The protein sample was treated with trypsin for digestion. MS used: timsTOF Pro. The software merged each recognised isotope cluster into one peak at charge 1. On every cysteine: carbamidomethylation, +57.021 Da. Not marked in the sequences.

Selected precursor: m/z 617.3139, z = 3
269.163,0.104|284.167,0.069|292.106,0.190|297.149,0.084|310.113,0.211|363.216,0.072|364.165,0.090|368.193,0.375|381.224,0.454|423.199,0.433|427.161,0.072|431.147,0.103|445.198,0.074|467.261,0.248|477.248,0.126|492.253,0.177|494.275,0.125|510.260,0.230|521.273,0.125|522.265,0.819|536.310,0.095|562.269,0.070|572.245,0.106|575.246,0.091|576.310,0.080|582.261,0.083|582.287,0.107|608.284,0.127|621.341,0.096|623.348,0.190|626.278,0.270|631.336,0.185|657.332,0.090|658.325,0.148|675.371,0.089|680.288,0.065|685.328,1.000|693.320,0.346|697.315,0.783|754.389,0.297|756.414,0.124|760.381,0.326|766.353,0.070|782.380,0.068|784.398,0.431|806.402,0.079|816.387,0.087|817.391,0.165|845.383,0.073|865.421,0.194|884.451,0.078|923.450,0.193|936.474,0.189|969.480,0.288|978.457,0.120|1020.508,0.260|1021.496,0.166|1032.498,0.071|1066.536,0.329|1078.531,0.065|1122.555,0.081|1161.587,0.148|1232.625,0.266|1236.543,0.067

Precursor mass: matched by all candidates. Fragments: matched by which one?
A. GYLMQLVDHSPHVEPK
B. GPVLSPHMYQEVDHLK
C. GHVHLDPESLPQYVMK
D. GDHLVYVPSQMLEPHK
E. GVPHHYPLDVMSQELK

D = GDHLVYVPSQMLEPHK. Matched b and y ion counts: 0 for A, 0 for B, 0 for C, 12 for D and 1 for E.

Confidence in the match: 0.99
Fragment matches: y2 = 284.167, y3 = 381.224, y4 = 510.260, y5 = 623.348, y6 = 754.389, y8 = 969.480, y9 = 1066.536, b3 = 310.113, b4 = 423.199, b5 = 522.265, b6 = 685.328, b7 = 784.398, y3-H2O = 363.216, y4-H2O = 492.253, y7-NH3 = 865.421, b3-H2O = 292.106, b10-H2O = 1078.531, a6 = 657.332, int LEPH = 477.248